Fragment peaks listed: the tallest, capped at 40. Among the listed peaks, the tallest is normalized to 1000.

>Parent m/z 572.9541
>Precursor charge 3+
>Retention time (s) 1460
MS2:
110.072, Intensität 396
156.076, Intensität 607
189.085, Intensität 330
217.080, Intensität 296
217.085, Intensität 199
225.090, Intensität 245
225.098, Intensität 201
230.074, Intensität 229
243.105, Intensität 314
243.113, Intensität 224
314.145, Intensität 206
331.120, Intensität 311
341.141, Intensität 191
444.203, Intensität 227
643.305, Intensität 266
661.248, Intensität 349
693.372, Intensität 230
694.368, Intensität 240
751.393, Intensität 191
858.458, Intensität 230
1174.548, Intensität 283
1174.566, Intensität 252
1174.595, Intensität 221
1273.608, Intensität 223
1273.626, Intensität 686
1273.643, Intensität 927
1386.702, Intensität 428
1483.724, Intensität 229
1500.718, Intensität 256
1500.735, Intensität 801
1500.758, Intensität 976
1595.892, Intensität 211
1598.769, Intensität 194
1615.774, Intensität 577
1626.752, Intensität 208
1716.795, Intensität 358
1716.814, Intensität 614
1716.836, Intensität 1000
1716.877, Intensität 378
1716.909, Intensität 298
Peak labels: 156.076 y1+ +H, 243.105 y2+ +S, 314.145 y3+ +A, 643.305 y6+ +DTL, 1174.566 y10+, 1273.643 y11+ +V, 1386.702 y12+ +L, 1500.758 y13+ +N, 1615.774 y14+ +D, 217.080 b2+ +TD, 331.120 b3+ +N, 444.203 b4+ +L, 225.098 y2-H2O+, 1483.724 y13-NH3+, 1598.769 y14-NH3+, 1273.608 b11-NH3+, 189.085 a2+, 1716.836 precursor+, 230.074 internal-DN, 110.072 imm(H)
Proposed peptide: TDNLVRPFMDTLASH (almost certain)
Modifications: none; Monoisotopic mass: 1715.8301 Da; Mass error: +6.0 ppm; Matched intensity: 56%; Bond coverage: 9 of 14; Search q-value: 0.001; From protein: Presenilin-2 (PSEN2, P49810); Neutral mass: 1715.840 Da; Order taken from the database: R6-M9, D10-L12

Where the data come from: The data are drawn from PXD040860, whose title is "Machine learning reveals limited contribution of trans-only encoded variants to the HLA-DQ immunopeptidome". Source species: Homo sapiens. Protease digestion: not performed. Acquisition instrument: TripleTOF 5600.